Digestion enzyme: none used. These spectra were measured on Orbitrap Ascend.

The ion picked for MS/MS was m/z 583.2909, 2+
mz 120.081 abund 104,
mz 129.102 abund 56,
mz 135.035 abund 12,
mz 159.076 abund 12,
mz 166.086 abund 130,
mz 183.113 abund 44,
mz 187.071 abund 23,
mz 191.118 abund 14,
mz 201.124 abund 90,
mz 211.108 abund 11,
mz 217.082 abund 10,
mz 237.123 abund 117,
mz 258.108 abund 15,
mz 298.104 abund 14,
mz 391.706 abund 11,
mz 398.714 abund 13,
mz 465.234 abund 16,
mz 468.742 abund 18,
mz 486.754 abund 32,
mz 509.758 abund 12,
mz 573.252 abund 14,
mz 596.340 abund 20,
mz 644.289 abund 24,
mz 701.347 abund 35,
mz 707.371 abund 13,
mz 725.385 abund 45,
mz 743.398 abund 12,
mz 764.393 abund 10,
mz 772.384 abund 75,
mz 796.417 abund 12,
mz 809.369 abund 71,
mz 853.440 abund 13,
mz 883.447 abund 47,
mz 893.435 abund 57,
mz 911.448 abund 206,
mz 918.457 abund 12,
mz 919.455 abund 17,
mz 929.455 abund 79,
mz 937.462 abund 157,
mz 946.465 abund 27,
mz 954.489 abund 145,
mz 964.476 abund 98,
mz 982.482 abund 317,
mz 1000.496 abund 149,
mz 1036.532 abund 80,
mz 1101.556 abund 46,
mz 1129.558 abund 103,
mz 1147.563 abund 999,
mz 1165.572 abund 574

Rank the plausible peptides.
EVKKEEGEAF
Assignment confidence: confident, 99%
Other candidates: none found

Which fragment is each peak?
* 166.086 = y1
* 237.123 = y2
* 809.369 = y7
* 937.462 = y8
* 1036.532 = y9
* 743.398 = b6
* 929.455 = b8
* 465.234 = b8++
* 1000.496 = b9
* 919.455 = y8-H2O
* 211.108 = b2-H2O
* 596.340 = b5-H2O
* 725.385 = b6-H2O
* 391.706 = b7-H2O++
* 911.448 = b8-H2O
* 982.482 = b9-H2O
* 201.124 = a2
* 1165.572 = p
* 258.108 = internal-GEA
* 120.081 = imm(F)

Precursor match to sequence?
A theoretical m/z of 583.2904 puts the error at +0.8 ppm.

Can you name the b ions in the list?
b6, b8 and b9.

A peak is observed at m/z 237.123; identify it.
Assignment for m/z 237.123: y2, i.e. the last 2 residues (AF), charge 1+.

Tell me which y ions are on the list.
y1, y2, y7, y8 and y9.